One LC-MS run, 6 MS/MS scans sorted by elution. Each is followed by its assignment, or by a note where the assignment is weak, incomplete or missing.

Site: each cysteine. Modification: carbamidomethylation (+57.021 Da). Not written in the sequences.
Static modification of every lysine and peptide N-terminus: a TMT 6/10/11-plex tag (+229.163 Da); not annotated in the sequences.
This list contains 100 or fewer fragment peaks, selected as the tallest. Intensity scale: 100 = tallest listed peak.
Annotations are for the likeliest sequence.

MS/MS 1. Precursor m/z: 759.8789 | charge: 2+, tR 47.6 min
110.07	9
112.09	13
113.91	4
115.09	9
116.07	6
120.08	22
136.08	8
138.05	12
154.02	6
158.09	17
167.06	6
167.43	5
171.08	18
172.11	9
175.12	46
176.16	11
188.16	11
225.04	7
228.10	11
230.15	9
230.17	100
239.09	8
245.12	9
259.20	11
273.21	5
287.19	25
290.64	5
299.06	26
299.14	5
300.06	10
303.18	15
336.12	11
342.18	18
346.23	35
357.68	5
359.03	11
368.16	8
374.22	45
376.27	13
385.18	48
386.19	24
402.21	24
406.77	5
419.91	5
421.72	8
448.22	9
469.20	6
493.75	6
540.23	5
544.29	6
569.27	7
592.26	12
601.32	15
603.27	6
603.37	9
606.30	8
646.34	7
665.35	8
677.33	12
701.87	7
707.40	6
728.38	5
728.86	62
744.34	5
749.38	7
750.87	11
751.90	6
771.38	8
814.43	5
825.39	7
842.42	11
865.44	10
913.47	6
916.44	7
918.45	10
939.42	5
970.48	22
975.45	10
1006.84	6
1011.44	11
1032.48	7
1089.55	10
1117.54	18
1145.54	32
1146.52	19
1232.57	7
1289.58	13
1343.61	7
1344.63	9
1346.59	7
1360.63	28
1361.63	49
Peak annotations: 175.12 is y1 | 402.21 is y4 | 606.30 is y6 | 677.33 is y7 | 918.45 is y10 | 975.45 is y11 | 1032.48 is y12 | 1145.54 is y13 | 1232.57 is y14 | 287.19 is b1 | 374.22 is b2 | 544.29 is b4 | 601.32 is b5 | 771.38 is b7 | 842.42 is b8 | 913.47 is b9 | 970.48 is b10 | 1117.54 is b11 | 1344.63 is b14 | 158.09 is y1-NH3 | 385.18 is y4-NH3 | 259.20 is a1 | 346.23 is a2 | 814.43 is a8 | 1089.55 is a11 | 750.87 is parent-H2O++ | 228.10 is int. P(ox)GG | 299.14 is int. GP(ox)GA | 469.20 is int. P(ox)GGP(ox)GA | 112.09 is immonium R-NH3 | 120.08 is immonium F | 230.17 is cleaved tag
Peptide call: GSP(ox)GGP(ox)GAAGFP(ox)GGR, moderate, 75%
Precursor neutral mass: 1517.743 Da

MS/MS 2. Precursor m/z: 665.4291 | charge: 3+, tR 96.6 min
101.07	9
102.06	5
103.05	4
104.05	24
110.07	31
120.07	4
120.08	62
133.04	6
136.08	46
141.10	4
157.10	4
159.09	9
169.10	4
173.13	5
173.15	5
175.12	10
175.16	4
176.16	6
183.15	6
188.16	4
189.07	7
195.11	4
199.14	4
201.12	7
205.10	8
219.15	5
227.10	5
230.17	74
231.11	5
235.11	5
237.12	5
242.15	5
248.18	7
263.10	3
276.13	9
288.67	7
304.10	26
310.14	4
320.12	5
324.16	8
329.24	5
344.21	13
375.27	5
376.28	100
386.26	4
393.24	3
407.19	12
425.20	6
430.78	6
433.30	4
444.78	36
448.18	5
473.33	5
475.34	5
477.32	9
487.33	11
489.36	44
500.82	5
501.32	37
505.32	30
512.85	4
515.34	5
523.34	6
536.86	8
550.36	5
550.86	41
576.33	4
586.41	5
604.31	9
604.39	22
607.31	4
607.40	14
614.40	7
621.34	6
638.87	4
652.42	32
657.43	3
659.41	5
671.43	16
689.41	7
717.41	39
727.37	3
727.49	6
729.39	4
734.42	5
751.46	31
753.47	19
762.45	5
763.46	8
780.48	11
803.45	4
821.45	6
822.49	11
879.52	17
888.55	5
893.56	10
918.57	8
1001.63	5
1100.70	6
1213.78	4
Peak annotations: 376.28 is y1 | 489.36 is y2 | 652.42 is y3 | 780.48 is y4 | 893.56 is y5 | 888.55 is b4 | 444.78 is b4++ | 1001.63 is b5 | 501.32 is b5++ | 550.86 is b6++ | 1213.78 is b7 | 607.40 is b7++ | 671.43 is b8++ | 763.46 is y4-NH3 | 659.41 is parent-NH3+++ | 101.07 is immonium Q | 102.06 is immonium E | 136.08 is immonium Y | 230.17 is cleaved tag
Peptide call: TKAELVIQYLK isolated at M+1, very high, 99%
PTMs: only the fixed ones | Calculated mass: 1992.2592 Da | Taxon: Canis lupus | Precursor neutral mass: 1993.265 Da (M+1 peak) | Order not fixed by the main ion series: T1-E4

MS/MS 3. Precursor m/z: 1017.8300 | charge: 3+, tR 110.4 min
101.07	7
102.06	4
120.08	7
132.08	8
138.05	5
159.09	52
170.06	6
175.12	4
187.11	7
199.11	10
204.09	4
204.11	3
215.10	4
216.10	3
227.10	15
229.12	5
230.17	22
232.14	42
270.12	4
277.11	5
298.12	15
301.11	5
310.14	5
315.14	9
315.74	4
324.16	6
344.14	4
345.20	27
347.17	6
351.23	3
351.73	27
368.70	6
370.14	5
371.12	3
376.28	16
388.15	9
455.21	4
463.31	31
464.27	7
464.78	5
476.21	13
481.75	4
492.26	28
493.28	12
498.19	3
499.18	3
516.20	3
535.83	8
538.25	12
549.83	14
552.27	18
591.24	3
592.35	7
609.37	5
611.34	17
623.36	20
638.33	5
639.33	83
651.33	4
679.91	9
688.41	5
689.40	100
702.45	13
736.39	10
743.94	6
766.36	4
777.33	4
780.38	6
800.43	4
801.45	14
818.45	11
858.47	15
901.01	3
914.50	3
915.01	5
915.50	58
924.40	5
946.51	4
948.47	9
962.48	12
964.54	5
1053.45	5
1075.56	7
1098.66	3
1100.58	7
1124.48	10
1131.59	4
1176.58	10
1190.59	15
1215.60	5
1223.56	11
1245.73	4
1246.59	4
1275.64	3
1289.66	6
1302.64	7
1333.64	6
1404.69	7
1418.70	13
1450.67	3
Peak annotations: 376.28 is y1 | 463.31 is y2 | 592.35 is y3 | 689.40 is y4 | 818.45 is y5 | 946.51 is y6 | 1131.59 is y8 | 1333.64 is y10 | 492.26 is b2 | 639.33 is b3 | 736.39 is b4 | 948.47 is b6 | 1176.58 is b8 | 1275.64 is b9 | 1404.69 is b10 | 800.43 is y5-H2O | 464.27 is a2 | 611.34 is a3 | 199.11 is int. EP-CO | 216.10 is int. QS | 227.10 is int. EP | 229.12 is int. DI | 301.11 is int. N(deam)GQ | 310.14 is int. PPD | 315.14 is int. WQ | 344.14 is int. DID | 388.15 is int. QSN(deam)G | 538.25 is int. PPDID | 101.07 is immonium Q | 102.06 is immonium E | 120.08 is immonium F | 159.09 is immonium W | 230.17 is cleaved tag
Peptide call: DFFPPDIDVEWQSN(deam)GQQEPESK, high, 90%
PTMs: deamidation on N14 | Calculated mass: 3050.4551 Da | Mass error: +4.3 ppm | Precursor neutral mass: 3050.468 Da | Order not fixed by the main ion series: D1-F2, P5-D6, I7-D8, W11-Q12, S13-N14, G15-Q16

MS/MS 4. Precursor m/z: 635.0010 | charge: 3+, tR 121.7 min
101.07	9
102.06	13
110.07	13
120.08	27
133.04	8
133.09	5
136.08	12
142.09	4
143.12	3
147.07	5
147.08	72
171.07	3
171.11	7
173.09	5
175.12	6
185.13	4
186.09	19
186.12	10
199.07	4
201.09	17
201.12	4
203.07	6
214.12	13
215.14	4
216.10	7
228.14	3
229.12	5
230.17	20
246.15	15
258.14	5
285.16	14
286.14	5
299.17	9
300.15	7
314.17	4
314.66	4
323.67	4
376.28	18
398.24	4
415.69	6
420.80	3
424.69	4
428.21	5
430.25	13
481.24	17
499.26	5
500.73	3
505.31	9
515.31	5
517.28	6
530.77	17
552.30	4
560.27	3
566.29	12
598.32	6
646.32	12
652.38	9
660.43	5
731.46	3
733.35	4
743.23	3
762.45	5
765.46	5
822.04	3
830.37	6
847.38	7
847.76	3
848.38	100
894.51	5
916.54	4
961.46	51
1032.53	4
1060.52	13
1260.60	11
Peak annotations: 147.08 is y1 | 246.15 is y2 | 430.25 is b2 | 517.28 is b3 | 646.32 is b4 | 733.35 is b5 | 848.38 is b6 | 961.46 is b7 | 1060.52 is b8 | 1260.60 is b10 | 228.14 is y2-H2O | 229.12 is y2-NH3 | 499.26 is b3-H2O | 830.37 is b6-H2O | 143.12 is int. VA-CO | 171.11 is int. VA | 173.09 is int. AE-CO | 185.13 is int. IA | 186.09 is int. AN | 186.12 is int. NV-CO | 201.09 is int. AE | 203.07 is int. SD | 214.12 is int. NV | 285.16 is int. ANV | 299.17 is int. IAN | 300.15 is int. VAE | 314.17 is int. AEI | 398.24 is int. IANV | 428.21 is int. EIAN | 101.07 is immonium Q | 102.06 is immonium E | 230.17 is cleaved tag
Peptide call: AESESDLVAEIANVVQ, very high, 99%
PTMs: only the fixed ones | Calculated mass: 1901.9785 Da | Mass error: +1.4 ppm | Taxon: Canis lupus | Precursor neutral mass: 1901.981 Da | Order not fixed by the main ion series: A1-E2, A9-E10, I11-V14

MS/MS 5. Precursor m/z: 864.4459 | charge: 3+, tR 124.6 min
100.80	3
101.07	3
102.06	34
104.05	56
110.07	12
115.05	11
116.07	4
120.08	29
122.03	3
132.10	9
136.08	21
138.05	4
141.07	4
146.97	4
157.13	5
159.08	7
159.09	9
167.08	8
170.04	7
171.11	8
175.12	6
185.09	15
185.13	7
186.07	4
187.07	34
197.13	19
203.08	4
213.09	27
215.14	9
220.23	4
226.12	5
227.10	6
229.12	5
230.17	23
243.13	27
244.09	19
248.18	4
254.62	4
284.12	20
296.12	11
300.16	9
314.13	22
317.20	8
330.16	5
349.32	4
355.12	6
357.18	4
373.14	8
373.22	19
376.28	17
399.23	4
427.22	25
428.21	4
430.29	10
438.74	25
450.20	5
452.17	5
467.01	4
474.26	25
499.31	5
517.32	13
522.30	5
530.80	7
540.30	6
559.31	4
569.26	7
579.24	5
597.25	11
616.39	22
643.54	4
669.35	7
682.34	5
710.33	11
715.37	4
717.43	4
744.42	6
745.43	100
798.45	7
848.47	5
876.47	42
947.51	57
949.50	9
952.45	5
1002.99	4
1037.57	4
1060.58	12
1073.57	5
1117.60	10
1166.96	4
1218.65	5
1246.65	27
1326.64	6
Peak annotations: 132.10 is y1 | 317.20 is b1 | 430.29 is b2 | 517.32 is b3 | 616.39 is b4 | 745.43 is b5 | 876.47 is b6 | 947.51 is b7 | 1060.58 is b8 | 1117.60 is b9 | 1246.65 is b10 | 243.13 is y2-H2O | 300.16 is y3-H2O | 357.18 is y4-H2O | 499.31 is b3-H2O | 848.47 is a6 | 244.09 is int. EGG | 284.12 is int. DAP | 296.12 is int. PSE-H2O | 314.13 is int. PSE | 330.16 is int. SEL | 373.14 is int. EGGE | 427.22 is int. PSEL | 540.30 is int. PSELL | 669.35 is int. PSELLE | 102.06 is immonium E | 104.05 is immonium M | 230.17 is cleaved tag
Peptide call: SLSVEMALGEP(ox)DAPSELLEGGEI isolated at M+3, very low, 30% or SLSVEMALGEPDAP(ox)SELLEGGEI isolated at M+3, very low, 30%
The fragments leave the site open.
Precursor neutral mass: 2590.316 Da (M+3 peak)

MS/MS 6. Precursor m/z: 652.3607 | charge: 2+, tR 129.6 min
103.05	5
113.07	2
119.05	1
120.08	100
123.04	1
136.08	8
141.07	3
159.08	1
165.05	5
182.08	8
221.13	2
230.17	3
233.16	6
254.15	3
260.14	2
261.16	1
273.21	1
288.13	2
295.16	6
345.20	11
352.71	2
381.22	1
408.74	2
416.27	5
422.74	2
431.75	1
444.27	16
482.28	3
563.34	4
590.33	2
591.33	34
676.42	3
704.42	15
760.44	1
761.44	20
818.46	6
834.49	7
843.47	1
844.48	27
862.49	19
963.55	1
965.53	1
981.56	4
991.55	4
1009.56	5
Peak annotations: 182.08 is y1 | 295.16 is y2 | 345.20 is b1 | 444.27 is b2 | 591.33 is b3 | 704.42 is b4 | 761.44 is b5 | 862.49 is b6 | 1009.56 is b7 | 844.48 is b6-H2O | 991.55 is b7-H2O | 416.27 is a2 | 563.34 is a3 | 676.42 is a4 | 834.49 is a6 | 981.56 is a7 | 141.07 is int. GT-H2O | 159.08 is int. GT | 233.16 is int. FL-CO | 261.16 is int. FL | 120.08 is immonium F | 136.08 is immonium Y | 230.17 is cleaved tag
Peptide call: DVFLGTFLY, very high, 99%
PTMs: only the fixed ones | Calculated mass: 1302.7063 Da | Mass error: +0.4 ppm | Taxon: Canis lupus | Precursor neutral mass: 1302.707 Da | Order not fixed by the main ion series: none

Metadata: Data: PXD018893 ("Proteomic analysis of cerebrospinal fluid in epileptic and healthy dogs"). Sample source (organism): Canis lupus familiaris. Cerebrospinal fluid proteomes of healthy dogs, dogs with idiopathic epilepsy with or without antiepileptic medication, and dogs with seizures due to structural brain abnormalities were compared. Individual samples were TMT-labelled and multiplexed with a pooled internal standard. The sample was digested using trypsin. Spectra from Q Exactive Plus.